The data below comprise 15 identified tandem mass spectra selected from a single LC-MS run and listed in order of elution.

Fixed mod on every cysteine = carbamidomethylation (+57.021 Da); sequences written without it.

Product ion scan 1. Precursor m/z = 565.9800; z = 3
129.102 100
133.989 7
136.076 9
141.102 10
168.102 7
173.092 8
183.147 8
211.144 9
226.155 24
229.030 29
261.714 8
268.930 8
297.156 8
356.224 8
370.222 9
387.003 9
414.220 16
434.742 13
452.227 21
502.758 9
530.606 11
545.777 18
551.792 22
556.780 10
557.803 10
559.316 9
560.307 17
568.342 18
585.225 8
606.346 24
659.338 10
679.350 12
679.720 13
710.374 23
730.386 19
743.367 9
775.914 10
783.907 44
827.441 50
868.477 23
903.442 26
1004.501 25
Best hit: KPLAASPKPAGLKESSD
Estimated confidence: 90%
Close rivals: none found
Ion assignments:
226.155 b2
452.227 y9^2+
560.307 precursor-NH3^3+
568.342 b6
679.350 y14^2+
775.914 y16-NH3^2+
903.442 y9
Apparently also in the isolation window: KFARHVEPGNAAIRE, charge 3, m/z 565.64; its peaks: y5 559.316, y7 730.386, y8 827.441, b7 868.477

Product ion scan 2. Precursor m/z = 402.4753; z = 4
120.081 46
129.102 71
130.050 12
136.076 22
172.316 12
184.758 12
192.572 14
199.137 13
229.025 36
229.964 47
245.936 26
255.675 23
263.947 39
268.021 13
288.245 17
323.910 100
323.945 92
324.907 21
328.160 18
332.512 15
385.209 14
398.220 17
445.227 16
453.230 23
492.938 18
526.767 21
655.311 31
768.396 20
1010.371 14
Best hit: KKQGIFHIHEVRD
Estimated confidence: 90%
Close rivals: none found
Ion assignments:
120.081 F immonium
129.102 b2^2+
328.160 y5^2+
398.220 precursor-NH3^4+
453.230 y7^2+
526.767 y8^2+
655.311 y5
768.396 y6

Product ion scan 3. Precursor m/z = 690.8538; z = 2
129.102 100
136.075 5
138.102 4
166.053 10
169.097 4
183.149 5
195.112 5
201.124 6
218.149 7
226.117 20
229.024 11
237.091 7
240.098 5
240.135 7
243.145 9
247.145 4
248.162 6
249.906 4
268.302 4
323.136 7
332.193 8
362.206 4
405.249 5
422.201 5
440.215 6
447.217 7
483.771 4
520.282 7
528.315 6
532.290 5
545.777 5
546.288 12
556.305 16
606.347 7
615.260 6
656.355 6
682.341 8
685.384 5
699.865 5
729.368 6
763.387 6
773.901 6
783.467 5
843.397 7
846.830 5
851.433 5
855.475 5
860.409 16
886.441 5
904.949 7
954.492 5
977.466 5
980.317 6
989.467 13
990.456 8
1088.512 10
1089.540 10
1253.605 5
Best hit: KYIDQEELNKT
Estimated confidence: 90%
Close rivals: none found
Ion assignments:
136.075 Y immonium
248.162 y2
362.206 y3
405.249 b3
520.282 b4
682.341 precursor-NH3^2+
1089.540 y9

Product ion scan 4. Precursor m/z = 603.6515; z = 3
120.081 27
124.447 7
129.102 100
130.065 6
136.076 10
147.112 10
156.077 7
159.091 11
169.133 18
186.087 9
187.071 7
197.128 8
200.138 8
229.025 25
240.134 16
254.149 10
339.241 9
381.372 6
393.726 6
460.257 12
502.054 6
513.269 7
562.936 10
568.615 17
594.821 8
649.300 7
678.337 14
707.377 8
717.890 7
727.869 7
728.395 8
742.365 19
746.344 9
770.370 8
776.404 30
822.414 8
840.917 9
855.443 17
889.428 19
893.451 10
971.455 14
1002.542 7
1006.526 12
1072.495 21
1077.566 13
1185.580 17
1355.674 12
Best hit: KEPVGILTSNHRNSWA
Estimated confidence: 99%
Close rivals: none found
Ion assignments:
159.091 W immonium
240.134 b2-H2O
254.149 PVG internal
678.337 y12^2+
727.869 y13^2+
770.370 y6
776.404 y14^2+
840.917 y15^2+
971.455 y8
1072.495 y9
1185.580 y10
1355.674 y12

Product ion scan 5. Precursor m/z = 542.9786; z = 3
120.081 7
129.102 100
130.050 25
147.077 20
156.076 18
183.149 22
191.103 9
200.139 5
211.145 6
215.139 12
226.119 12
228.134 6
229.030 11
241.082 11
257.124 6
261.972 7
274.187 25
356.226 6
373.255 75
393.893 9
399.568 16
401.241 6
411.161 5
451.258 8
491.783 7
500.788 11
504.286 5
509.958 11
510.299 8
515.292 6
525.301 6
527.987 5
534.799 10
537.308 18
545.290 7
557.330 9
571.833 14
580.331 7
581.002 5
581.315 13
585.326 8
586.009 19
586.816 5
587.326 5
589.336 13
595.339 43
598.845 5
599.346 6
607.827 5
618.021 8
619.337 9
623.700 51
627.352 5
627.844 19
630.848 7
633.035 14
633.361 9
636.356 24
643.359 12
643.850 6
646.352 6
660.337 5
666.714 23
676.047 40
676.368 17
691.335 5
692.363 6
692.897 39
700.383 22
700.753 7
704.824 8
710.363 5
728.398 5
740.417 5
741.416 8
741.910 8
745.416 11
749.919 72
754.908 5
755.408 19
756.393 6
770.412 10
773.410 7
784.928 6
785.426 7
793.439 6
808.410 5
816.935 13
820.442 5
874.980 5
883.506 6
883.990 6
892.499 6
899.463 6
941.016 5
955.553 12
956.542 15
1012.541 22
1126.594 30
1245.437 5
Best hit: KNLELAAVRGSDVRV
Estimated confidence: 99%
Close rivals: none found
Ion assignments:
226.119 b2-NH3
274.187 y2
356.226 b3
373.255 y3
515.292 y10^2+
537.308 precursor-NH3^3+
571.833 y11^2+
627.352 y12-H2O^2+
627.844 b12^2+
636.356 y12^2+
692.897 y13^2+
749.919 y14^2+
1012.541 y10-NH3

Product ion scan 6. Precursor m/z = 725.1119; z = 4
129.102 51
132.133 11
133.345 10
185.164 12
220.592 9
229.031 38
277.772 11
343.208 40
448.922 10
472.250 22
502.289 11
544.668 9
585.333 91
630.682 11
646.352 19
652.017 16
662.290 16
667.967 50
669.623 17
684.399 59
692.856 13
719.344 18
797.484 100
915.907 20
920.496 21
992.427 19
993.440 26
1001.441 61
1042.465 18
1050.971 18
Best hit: KQNPSTREAEEETTNDNGVLVLEPAR
Estimated confidence: 90%
Close rivals: none found
Ion assignments:
343.208 y3
472.250 y4
585.333 y5
667.967 b18^3+
684.399 y6
797.484 y7
915.907 b16^2+
992.427 b18-H2O^2+
1001.441 b18^2+
1042.465 b19-NH3^2+
1050.971 b19^2+

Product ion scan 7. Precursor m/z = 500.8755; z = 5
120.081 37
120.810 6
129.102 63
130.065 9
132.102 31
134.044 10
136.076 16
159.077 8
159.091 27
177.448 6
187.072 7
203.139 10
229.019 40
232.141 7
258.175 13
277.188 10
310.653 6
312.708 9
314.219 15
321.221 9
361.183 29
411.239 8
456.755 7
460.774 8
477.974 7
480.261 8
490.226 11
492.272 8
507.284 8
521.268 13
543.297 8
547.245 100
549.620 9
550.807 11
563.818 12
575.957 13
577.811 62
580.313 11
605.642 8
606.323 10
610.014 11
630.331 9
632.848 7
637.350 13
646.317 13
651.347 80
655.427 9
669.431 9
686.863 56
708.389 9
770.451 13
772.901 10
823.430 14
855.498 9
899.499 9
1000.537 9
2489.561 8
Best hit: KIKDIAWTEDSKRIAVVGEGRE
Estimated confidence: 90%
Close rivals: none found
Ion assignments:
159.091 W immonium
361.183 y3
490.226 y4
543.297 b9^2+
547.245 y5
646.317 y6
669.431 b6
708.389 b12^2+
772.901 y14^2+
823.430 y15^2+
855.498 b7

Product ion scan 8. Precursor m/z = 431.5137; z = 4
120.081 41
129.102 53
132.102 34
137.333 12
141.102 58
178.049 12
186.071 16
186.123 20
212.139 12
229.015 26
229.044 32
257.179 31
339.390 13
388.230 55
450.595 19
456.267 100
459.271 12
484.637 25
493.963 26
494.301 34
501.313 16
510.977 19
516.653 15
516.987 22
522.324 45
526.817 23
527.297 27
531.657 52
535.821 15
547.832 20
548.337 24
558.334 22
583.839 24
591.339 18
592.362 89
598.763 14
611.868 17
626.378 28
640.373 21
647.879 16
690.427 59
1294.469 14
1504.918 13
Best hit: KVVQQLRLEAGLNRV
Estimated confidence: 90%
Close rivals: none found
Ion assignments:
388.230 y3
501.313 y4
547.832 b9^2+
548.337 b9^2+ isotope
558.334 y5
611.868 b11^2+

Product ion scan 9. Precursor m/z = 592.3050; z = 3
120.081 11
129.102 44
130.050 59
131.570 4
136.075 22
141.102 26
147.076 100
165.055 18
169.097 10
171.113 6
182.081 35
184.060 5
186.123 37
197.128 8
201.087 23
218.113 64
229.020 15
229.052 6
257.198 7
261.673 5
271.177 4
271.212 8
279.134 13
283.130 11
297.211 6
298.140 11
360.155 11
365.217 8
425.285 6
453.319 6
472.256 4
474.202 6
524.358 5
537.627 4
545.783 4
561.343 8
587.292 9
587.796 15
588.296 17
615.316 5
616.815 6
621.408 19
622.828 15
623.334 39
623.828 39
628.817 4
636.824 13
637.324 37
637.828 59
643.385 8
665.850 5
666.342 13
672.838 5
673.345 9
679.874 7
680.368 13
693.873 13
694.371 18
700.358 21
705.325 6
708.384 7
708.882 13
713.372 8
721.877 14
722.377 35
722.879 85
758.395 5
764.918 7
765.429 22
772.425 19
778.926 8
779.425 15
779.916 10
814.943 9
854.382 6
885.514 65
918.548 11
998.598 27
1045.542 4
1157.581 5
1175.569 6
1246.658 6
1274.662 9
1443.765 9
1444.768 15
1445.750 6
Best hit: KKPAPVPAEPFDNTTY
Estimated confidence: 90%
Close rivals: none found
Ion assignments:
120.081 F immonium
129.102 b2^2+
136.075 Y immonium
182.081 y1
257.198 b2
261.673 b5^2+
283.130 y2
425.285 b4
621.408 b6
918.548 b9

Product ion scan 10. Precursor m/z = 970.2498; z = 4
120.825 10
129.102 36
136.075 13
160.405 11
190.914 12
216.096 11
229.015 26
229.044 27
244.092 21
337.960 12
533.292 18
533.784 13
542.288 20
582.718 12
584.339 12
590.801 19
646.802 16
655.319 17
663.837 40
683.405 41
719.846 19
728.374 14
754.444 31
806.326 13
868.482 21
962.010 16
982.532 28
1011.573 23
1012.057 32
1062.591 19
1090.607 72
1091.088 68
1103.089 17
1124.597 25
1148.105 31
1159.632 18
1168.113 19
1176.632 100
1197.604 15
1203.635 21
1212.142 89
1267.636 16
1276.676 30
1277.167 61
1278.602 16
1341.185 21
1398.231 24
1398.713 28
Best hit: KLVQDVANNTNEEAGDGTTTATVLARSIAKEGFEKIS
Estimated confidence: 90%
Close rivals: none found
Ion assignments:
216.096 NT internal
244.092 QD internal
533.292 b10-H2O^2+
533.784 b10-NH3^2+
542.288 b10^2+
584.339 b5
590.801 b11-NH3^2+
655.319 b12-NH3^2+
663.837 b12^2+
683.405 b6
719.846 b13-NH3^2+
754.444 b7
868.482 b8
982.532 b9
1011.573 y19^2+
1090.607 y21^2+
1148.105 y22^2+
1168.113 y23-NH3^2+
1176.632 y23^2+
1197.604 b11
1203.635 y24-NH3^2+
1212.142 y24^2+
1267.636 y25-H2O^2+
1276.676 y25^2+
1277.167 y25^2+ isotope
1341.185 y26^2+
1398.231 y27^2+

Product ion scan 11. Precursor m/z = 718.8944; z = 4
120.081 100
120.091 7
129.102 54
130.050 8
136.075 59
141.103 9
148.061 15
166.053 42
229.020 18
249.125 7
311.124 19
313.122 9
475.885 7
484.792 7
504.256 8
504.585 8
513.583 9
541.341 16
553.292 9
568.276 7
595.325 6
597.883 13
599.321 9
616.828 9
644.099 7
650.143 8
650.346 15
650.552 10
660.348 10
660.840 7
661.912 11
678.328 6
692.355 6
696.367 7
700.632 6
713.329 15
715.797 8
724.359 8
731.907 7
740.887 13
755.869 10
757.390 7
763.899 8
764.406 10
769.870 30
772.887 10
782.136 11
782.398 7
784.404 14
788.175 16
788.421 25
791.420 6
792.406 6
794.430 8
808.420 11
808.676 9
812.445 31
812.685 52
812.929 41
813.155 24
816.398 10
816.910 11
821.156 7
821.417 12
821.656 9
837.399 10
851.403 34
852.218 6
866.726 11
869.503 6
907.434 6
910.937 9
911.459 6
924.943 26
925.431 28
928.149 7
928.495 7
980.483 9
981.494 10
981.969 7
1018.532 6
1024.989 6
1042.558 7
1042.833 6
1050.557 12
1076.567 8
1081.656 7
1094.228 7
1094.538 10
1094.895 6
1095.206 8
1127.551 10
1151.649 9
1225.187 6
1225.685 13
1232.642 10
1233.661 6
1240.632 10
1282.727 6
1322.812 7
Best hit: KILRQTEVLLQPNPSARVEEFLYE
Estimated confidence: 90%
Close rivals: none found
Ion assignments:
120.081 F immonium
130.050 y1-H2O
136.075 Y immonium
148.061 y1
311.124 y2
541.341 b9^2+
597.883 b10^2+
661.912 b11^2+
1151.649 b20^2+
1225.187 b21^2+
1225.685 b21^2+ isotope
1322.812 b11

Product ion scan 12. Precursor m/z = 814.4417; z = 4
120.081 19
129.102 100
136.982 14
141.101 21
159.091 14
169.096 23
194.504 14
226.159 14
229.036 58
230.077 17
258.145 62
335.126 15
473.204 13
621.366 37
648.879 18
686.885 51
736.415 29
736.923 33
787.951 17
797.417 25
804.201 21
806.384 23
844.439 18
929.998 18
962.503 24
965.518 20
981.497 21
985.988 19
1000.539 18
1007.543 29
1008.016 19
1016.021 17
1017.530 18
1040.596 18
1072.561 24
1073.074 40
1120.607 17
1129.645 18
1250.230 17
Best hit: KILLSSGRDASLMVTNDGATILKNIGVDNPAA
Estimated confidence: 90%
Close rivals: none found
Ion assignments:
258.145 y3
621.366 b12^2+
686.885 b13^2+
736.415 b14^2+
736.923 b14^2+ isotope
929.998 b18^2+
965.518 b19^2+
981.497 y10-NH3
1016.021 b20^2+
1072.561 b21^2+
1120.607 b22-NH3^2+

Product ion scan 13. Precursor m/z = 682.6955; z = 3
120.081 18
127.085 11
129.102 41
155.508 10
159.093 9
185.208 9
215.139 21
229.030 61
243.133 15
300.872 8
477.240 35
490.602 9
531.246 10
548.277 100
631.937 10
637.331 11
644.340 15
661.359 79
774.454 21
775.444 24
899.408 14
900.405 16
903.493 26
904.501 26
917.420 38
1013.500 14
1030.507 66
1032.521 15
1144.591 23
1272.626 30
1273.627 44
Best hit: KGLGTDEDTLIEILASRTN
Estimated confidence: 90%
Close rivals: none found
Ion assignments:
215.139 TL internal
243.133 IE internal
477.240 y4
531.246 y5-NH3
548.277 y5
644.340 y6-NH3
661.359 y6
774.454 y7
899.408 b9-H2O
900.405 b9-NH3
903.493 y8
904.501 y8 isotope
917.420 b9
1030.507 b10
1272.626 b12
1273.627 b12 isotope

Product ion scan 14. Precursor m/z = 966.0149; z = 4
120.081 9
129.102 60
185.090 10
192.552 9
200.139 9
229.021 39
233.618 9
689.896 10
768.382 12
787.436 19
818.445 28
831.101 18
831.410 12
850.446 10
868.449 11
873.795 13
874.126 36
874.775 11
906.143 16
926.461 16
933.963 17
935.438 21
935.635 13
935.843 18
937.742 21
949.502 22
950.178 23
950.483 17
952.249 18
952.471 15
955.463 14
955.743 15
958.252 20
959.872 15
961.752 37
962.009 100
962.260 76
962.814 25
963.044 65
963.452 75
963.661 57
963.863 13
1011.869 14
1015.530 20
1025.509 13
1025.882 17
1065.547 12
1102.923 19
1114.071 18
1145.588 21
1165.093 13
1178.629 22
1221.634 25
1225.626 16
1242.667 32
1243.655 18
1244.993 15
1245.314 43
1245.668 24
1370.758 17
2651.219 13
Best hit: KAQVEQELTTLRLQLEETDHQKNLLDEELQRL
Estimated confidence: 90%
Close rivals: none found
Ion assignments:
200.139 b2
787.436 y6
818.445 y13^2+
831.101 b21^3+
873.795 b22^3+
874.126 y21^3+
949.502 b24^3+
961.752 precursor-NH3^4+
962.009 precursor-NH3^4+ isotope
962.260 precursor-NH3^4+ 2nd isotope
1015.530 y8
1145.588 y28^3+
1178.629 y29^3+
1225.626 y10-NH3
1242.667 y10
1244.993 y31^3+
1370.758 y11

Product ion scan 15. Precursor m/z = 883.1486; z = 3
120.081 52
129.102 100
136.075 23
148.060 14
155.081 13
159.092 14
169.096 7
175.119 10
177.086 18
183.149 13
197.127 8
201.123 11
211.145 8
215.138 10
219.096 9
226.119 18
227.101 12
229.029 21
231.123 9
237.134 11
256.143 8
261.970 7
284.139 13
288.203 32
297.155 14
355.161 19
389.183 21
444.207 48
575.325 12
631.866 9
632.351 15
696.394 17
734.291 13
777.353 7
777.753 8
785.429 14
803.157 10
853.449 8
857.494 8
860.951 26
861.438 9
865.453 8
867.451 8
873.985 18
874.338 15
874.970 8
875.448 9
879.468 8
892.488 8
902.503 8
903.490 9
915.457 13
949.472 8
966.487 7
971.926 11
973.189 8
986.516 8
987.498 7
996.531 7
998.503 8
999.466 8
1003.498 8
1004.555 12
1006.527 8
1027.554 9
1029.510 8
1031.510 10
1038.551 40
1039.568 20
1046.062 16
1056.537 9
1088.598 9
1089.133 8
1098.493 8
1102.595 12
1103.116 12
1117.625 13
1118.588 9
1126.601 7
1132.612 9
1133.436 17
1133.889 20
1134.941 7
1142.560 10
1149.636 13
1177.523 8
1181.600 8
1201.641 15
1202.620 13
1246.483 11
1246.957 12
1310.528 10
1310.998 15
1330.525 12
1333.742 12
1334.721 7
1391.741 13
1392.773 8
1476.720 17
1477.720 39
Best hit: KSTLINSLFLTDLYPERVIPGAAE
Estimated confidence: 90%
Close rivals: none found
Ion assignments:
120.081 F immonium
136.075 Y immonium
148.060 y1
159.092 b3^2+
219.096 y2
444.207 y5
777.753 y21^3+
857.494 b8
987.498 y18-NH3^2+
996.531 b17^2+
1004.555 b9
1038.551 y10
1046.062 b18^2+
1102.595 b19^2+
1201.641 y11
1333.742 b12

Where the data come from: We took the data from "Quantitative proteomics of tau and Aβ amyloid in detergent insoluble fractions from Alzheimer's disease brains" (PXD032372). The sample derives from Homo sapiens. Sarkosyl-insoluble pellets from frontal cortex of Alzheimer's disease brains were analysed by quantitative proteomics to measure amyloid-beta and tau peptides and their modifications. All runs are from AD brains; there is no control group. Sample details: material: frontal cortex; clinical group: Alzheimer's disease. Proteolysis: Lys-N. Fragmentation by HCD; spectra measured on Orbitrap Eclipse.